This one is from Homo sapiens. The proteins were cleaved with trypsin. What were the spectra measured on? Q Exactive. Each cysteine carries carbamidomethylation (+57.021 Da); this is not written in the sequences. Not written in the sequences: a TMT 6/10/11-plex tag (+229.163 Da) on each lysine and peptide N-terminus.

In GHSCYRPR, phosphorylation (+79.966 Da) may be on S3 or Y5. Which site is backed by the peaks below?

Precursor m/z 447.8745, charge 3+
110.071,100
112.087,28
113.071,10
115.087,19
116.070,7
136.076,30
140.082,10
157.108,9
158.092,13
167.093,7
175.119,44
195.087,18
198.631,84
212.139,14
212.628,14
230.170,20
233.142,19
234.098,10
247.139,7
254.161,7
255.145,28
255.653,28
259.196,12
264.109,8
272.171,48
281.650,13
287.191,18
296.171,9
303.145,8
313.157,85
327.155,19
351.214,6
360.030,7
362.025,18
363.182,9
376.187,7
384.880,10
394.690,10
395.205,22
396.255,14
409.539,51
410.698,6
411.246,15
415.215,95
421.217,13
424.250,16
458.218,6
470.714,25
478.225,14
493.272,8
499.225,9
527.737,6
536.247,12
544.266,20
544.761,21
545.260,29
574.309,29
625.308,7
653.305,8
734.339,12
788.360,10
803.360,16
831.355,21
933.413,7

A fit to y4++ at 296.171 and y5++ at 376.187 is obtained with S3 and not with Y5. So it is S3: GHS[+79.9663]CYRPR.

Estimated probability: 0.99
Fragment assignments:
- 110.071: imm H
- 415.215: prec-H3PO4+++
- 272.171: y2
- 175.119: y1
- 136.076: imm Y
- 574.309: y4-NH3
- 112.087: imm R-NH3
- 255.145: y2-NH3
- 230.170: whole tag
- 327.155: b4-H3PO4++
- 287.191: b1
- 424.250: b2
- 411.246: y3-NH3
- 396.255: a2
- 212.628: b2++
- 158.092: y1-NH3
- 734.339: y5-NH3
- 259.196: a1
- 296.171: y4++
- 157.108: y1-H2O
- 653.305: b4-H3PO4
- 493.272: b3-H3PO4
- 254.161: y2-H2O
- 247.139: b3-H3PO4++
- 376.187: y5++
- 410.698: y6-H3PO4++